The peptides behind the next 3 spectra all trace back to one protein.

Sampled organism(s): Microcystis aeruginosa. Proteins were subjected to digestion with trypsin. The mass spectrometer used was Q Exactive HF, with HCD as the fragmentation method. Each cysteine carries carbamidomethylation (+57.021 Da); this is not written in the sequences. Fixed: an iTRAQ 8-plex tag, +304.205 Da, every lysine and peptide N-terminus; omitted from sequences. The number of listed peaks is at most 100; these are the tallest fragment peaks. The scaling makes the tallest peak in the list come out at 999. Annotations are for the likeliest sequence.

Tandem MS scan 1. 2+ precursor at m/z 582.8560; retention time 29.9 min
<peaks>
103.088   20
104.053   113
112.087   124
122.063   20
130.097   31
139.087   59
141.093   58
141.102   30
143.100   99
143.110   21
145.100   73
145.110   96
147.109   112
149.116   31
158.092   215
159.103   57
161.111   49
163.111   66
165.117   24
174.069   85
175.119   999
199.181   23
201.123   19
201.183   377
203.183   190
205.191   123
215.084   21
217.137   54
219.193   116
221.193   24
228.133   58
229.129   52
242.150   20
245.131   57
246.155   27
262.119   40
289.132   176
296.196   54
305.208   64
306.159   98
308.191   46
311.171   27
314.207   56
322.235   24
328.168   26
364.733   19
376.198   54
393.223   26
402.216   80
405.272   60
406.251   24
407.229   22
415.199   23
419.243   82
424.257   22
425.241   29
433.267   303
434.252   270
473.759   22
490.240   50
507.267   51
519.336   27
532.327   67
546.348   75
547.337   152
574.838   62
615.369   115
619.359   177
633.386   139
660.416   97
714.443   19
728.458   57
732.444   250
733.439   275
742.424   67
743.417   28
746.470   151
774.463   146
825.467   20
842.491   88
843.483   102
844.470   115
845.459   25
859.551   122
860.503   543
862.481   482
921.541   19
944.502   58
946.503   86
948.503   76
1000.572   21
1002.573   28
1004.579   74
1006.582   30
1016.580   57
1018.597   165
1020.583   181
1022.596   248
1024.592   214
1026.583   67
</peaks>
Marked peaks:
immonium M 104.053
immonium R-NH3 112.087
y1-NH3 158.092
y1 175.119
y2-NH3 289.132
int. LSL-H2O 296.196
y2 306.159
int. LSL 314.207
y3-NH3 402.216
a1 405.272
y3 419.243
b1 433.267
y4 532.327
b3-H2O 615.369
y5 619.359
b3 633.386
b4-H2O 728.458
y6 732.444
b4 746.470
b5 859.551
Candidate: QLSLLMR - 99%
Apparently also in the isolation window: ELLNFAR, charge 2, m/z 583.84; its peaks: y2 246.155, y3 393.223, y4 507.267, b2 547.337, y6 733.439, b4 774.463

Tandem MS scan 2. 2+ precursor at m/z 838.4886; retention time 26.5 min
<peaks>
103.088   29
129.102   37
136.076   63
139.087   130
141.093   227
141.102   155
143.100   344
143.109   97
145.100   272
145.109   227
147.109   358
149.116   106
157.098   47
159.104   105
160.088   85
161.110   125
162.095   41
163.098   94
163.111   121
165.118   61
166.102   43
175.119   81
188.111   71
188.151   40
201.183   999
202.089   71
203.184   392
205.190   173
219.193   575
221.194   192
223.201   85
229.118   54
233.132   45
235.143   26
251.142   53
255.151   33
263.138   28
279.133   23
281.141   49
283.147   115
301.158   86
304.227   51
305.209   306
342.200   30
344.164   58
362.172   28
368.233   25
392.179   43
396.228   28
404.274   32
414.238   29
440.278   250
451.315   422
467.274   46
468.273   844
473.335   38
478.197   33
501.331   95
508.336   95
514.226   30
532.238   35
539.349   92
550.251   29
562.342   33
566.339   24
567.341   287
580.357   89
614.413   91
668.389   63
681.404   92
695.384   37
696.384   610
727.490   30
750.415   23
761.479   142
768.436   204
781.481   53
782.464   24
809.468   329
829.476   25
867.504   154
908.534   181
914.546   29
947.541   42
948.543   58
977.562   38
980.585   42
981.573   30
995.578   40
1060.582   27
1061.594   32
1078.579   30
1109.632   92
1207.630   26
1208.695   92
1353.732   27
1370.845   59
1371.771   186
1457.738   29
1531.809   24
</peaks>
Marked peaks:
immonium Y 136.076
whole tag 305.209
int. VEI 342.200
a1 440.278
y1 451.315
b1 468.273
a2 539.349
y2-H2O 562.342
b2 567.341
y2 580.357
a3 668.389
y3 681.404
b3 696.384
y4 768.436
b4 809.468
p-H2O 2+ 829.476
y5 867.504
b5 908.534
b6-H2O 977.562
y6 980.585
y7 1109.632
y8 1208.695
Candidate: YVEIVSTEK - 99%

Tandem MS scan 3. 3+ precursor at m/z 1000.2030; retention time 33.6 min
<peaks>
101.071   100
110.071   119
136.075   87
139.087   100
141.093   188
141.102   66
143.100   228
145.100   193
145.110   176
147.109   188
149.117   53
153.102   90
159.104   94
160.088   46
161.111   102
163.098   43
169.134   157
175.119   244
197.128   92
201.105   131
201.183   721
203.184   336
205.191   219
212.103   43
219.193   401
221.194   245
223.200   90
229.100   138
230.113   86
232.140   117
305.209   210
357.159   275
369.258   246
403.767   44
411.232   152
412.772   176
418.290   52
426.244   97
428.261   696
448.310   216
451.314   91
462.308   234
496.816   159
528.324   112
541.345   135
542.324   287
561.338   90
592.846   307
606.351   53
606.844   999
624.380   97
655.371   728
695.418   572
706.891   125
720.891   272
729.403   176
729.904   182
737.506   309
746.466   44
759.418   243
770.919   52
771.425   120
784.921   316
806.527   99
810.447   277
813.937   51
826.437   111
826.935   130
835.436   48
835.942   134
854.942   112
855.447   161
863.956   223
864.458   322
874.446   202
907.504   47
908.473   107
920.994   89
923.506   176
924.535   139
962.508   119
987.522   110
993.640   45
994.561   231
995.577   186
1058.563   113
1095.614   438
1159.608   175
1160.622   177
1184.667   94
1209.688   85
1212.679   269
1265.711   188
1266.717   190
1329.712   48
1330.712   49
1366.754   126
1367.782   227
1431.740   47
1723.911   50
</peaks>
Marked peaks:
immonium Q 101.071
int. PV-CO 169.134
y1 175.119
int. PV 197.128
int. PM-CO 201.105
int. QT-H2O 212.103
int. PM 229.100
int. QT 230.113
y2 232.140
whole tag 305.209
int. PMQ 357.159
b1 2+ 369.258
b2-H2O 2+ 403.767
y4-NH3 411.232
b2 2+ 412.772
y4 428.261
b3 2+ 462.308
y5 541.345
b4 2+ 542.324
b5 2+ 606.844
y6-CH4SO 624.380
b6 2+ 655.371
y7-CH4SO 695.418
b7 2+ 720.891
b1 737.506
y7 759.418
y15-H2O 2+ 770.919
b8 2+ 784.921
b2-H2O 806.527
y8-CH4SO 810.447
b9-H2O 2+ 826.437
b9-NH3 2+ 826.935
b9 2+ 835.436
b10-H2O 2+ 854.942
b10-NH3 2+ 855.447
b10 2+ 863.956
b10 2+ 13C 864.458
y8 874.446
b12-NH3 2+ 962.508
y9 987.522
y10-CH4SO 994.561
y10 1058.563
y11-CH4SO 1095.614
y11 1159.608
y11 13C 1160.622
b5 1212.679
y13-CH4SO 1265.711
y13-CH4SO 13C 1266.717
y13 1329.712
y13 13C 1330.712
Candidate: KSVCEPMQTGITAIDAM(ox)IPVGR - 99%

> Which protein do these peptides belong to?
ATP synthase subunit alpha (atpA, B0JWV1).

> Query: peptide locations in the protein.
KSVCEPMQTGITAIDAMIPVGR (141-162), QLSLLMR (273-279), YVEIVSTEK (472-480).

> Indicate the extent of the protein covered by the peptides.
38 of 502 residues (8%).